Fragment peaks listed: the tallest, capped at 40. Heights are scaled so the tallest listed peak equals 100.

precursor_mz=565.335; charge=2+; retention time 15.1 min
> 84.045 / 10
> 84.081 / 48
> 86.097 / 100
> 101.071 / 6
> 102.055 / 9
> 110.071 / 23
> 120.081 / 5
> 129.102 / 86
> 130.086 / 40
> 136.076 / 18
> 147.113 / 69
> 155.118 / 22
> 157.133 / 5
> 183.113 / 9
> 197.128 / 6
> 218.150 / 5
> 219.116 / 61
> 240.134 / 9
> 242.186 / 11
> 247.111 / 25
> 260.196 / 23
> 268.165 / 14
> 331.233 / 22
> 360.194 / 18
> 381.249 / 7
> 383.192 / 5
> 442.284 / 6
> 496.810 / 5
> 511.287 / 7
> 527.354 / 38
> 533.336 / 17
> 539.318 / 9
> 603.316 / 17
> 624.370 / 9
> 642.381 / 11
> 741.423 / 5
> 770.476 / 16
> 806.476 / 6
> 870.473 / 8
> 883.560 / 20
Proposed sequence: M[Oxidation]VIKDPVALK 99%
Elemental formula: C51H92N12O14S; Calculated monoisotopic mass: 1128.6577 Da; Bond coverage: 7 of 9; Protein match: Dihydroorotase (COPRO5265_0356, B5Y7H5); Position in protein: 140-149; Measured neutral mass: 1128.655 Da; Order taken from the database: M1-V2, P6-V7
What each peak is: immonium K-17 = 84.081; immonium L/I = 86.097; y1-18 = 129.102; y1-17 = 130.086; y1 = 147.113; b2-64 = 183.113; int PV = 197.128; a2 = 219.116; y2-18 = 242.186; b2 = 247.111; y2 = 260.196; int PVA = 268.165; y3 = 331.233; b3 = 360.194; int PVAL = 381.249; int DPVA = 383.192; y8^2 = 442.284; y5 = 527.354; precursor-64^2 = 533.336; b5-64 = 539.318; b5 = 603.316; y6-18 = 624.370; y6 = 642.381; y7 = 770.476; b8-64 = 806.476; b8 = 870.473; y8 = 883.560

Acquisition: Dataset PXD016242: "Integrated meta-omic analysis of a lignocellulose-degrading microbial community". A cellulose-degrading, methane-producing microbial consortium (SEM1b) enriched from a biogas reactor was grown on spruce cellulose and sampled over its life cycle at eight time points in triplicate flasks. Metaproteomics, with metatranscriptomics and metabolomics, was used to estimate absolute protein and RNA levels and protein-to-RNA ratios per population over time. The sample was digested using trypsin. Spectra were acquired by HCD fragmentation; the instrument was Q Exactive.